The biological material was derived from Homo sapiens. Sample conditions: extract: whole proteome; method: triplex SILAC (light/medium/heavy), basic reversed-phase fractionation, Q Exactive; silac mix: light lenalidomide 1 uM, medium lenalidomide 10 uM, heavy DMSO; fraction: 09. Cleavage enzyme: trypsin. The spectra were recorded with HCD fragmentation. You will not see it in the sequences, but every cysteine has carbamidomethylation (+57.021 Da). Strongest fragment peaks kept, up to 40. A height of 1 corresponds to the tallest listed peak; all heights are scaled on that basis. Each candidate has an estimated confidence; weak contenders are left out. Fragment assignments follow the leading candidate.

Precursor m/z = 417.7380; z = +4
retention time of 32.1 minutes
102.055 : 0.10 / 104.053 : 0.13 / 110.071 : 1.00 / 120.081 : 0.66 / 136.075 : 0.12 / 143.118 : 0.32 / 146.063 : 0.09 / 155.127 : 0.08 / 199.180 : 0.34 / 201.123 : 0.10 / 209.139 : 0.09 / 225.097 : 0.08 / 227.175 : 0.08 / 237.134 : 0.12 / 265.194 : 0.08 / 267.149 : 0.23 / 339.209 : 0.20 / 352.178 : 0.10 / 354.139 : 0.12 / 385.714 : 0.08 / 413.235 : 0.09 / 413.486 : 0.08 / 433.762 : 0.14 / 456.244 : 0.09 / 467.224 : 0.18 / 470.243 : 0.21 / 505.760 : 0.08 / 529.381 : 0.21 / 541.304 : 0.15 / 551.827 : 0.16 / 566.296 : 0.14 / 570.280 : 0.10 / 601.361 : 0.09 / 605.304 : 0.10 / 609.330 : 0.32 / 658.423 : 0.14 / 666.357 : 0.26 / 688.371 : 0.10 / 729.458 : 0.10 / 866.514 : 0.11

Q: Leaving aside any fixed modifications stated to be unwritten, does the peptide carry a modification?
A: No reportable modification.

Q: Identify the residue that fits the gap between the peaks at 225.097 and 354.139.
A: Observed 129.042, residue mass 129.043, matched to glutamate (E).

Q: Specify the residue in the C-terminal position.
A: K (lysine).

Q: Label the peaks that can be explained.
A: y4+ (529.381), y4++ (265.194), y5+ (658.423), y6+ (729.458), y7+ (866.514), y7++ (433.762), y9++ (551.827), y10++ (601.361), b2+ (225.097), b3+ (354.139), b4+ (467.224), b5+ (566.296), b6++ (352.178), b8++ (470.243), b9++ (505.760), b10++ (570.280), parent-H2O++++ (413.235), int(LL-CO) (199.180), int(VH-CO) (209.139), int(LL) (227.175), int(VH) (237.134), immonium E (102.055), immonium H (110.071), parent-H2O++++ 13C (413.486)

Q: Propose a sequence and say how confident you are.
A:
#1 HSELVHVHAELLRK - 99%

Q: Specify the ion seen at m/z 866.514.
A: The peak at m/z 866.514 is y7+: the last 7 residues (HAELLRK), charge 1+.

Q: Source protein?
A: Huntingtin-interacting protein 1-related protein (HIP1R, O75146), residues 454 to 467.

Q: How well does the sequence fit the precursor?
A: Expected m/z 417.7390; deviation -2.3 ppm.

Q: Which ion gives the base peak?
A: It is immonium H at m/z 110.071: the immonium ion of histidine.